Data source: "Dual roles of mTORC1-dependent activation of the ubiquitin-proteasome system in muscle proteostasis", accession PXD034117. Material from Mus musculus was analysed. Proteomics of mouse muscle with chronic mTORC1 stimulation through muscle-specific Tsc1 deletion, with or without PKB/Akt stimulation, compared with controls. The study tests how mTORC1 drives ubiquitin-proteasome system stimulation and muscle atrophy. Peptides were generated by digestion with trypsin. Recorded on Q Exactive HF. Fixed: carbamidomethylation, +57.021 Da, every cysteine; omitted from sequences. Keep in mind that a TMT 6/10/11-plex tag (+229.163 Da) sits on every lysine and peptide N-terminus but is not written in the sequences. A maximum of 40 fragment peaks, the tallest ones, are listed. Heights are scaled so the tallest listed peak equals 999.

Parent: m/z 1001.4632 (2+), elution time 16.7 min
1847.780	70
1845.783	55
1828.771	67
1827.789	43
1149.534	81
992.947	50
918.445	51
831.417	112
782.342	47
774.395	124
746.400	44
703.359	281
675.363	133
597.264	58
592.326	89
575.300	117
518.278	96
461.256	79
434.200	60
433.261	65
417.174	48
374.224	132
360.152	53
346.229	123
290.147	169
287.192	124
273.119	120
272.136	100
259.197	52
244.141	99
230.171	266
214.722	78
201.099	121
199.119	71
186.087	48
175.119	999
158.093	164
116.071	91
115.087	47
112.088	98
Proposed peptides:
#1 GSSGGQAGSSGSAGQYGSDR (confidence 99%)
Chemical formula: C75[13C]4H125N26[15N]O34; Monoisotopic mass: 2000.8987 Da; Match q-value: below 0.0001; From protein: Myozenin-1 (Myoz1, Q9JK37); Species: Mus musculus; Measured neutral mass: 2000.912 Da
Fragment assignments: 112.088 -> R-NH3 immonium | 158.093 -> y1-NH3 | 175.119 -> y1 | 186.087 -> int GQ | 230.171 -> intact tag | 259.197 -> a1 | 272.136 -> y2-H2O | 273.119 -> y2-NH3 | 287.192 -> b1 | 290.147 -> y2 | 346.229 -> a2 | 360.152 -> y3-NH3 | 374.224 -> b2 | 417.174 -> y4-NH3 | 433.261 -> a3 | 434.200 -> y4 | 461.256 -> b3 | 518.278 -> b4 | 575.300 -> b5 | 597.264 -> y5 | 675.363 -> a6 | 703.359 -> b6 | 746.400 -> a7 | 774.395 -> b7 | 782.342 -> y7 | 831.417 -> b8 | 918.445 -> b9 | 992.947 -> precursor-NH3^2 | 1149.534 -> b12 | 1827.789 -> b19